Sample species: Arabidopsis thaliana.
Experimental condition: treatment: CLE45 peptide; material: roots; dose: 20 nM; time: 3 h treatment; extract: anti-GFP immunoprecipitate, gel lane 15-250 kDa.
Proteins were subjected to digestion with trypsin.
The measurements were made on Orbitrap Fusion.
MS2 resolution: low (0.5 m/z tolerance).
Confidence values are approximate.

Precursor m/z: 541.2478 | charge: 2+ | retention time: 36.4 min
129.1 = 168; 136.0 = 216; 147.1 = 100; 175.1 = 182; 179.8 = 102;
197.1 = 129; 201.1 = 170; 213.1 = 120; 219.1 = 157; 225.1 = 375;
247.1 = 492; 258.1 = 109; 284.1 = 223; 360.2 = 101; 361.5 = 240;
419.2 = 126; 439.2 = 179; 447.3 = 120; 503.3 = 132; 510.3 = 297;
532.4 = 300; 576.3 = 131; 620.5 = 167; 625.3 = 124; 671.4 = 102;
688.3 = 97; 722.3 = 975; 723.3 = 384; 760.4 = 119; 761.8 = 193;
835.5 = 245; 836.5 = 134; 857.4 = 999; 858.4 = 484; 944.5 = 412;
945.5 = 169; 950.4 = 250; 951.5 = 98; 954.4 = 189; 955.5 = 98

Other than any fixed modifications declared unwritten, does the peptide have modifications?
No modifications to list.

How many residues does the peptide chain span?
It has 9 residues.

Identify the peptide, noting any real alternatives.
#1 MDLPDAYEK, probability 99%

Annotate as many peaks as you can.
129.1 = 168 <y1-H2O+>; 136.0 = 216 <Y immonium>; 147.1 = 100 <y1+>; 175.1 = 182 <n/a>; 179.8 = 102 <n/a>;
197.1 = 129 <n/a>; 201.1 = 170 <n/a>; 213.1 = 120 <n/a>; 219.1 = 157 <a2+>; 225.1 = 375 <n/a>;
247.1 = 492 <b2+>; 258.1 = 109 <y2-H2O+>; 284.1 = 223 <n/a>; 360.2 = 101 <b3+>; 361.5 = 240 <n/a>;
419.2 = 126 <n/a>; 439.2 = 179 <y3+>; 447.3 = 120 <n/a>; 503.3 = 132 <n/a>; 510.3 = 297 <y4+>;
532.4 = 300 <parent-H2O++>; 576.3 = 131 <n/a>; 620.5 = 167 <n/a>; 625.3 = 124 <y5+>; 671.4 = 102 <n/a>;
688.3 = 97 <n/a>; 722.3 = 975 <y6+>; 723.3 = 384 <y6+ isotope>; 760.4 = 119 <n/a>; 761.8 = 193 <n/a>;
835.5 = 245 <y7+>; 836.5 = 134 <y7+ isotope>; 857.4 = 999 <n/a>; 858.4 = 484 <n/a>; 944.5 = 412 <n/a>;
945.5 = 169 <n/a>; 950.4 = 250 <y8+>; 951.5 = 98 <y8+ isotope>; 954.4 = 189 <n/a>; 955.5 = 98 <n/a>

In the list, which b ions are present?
b2 and b3.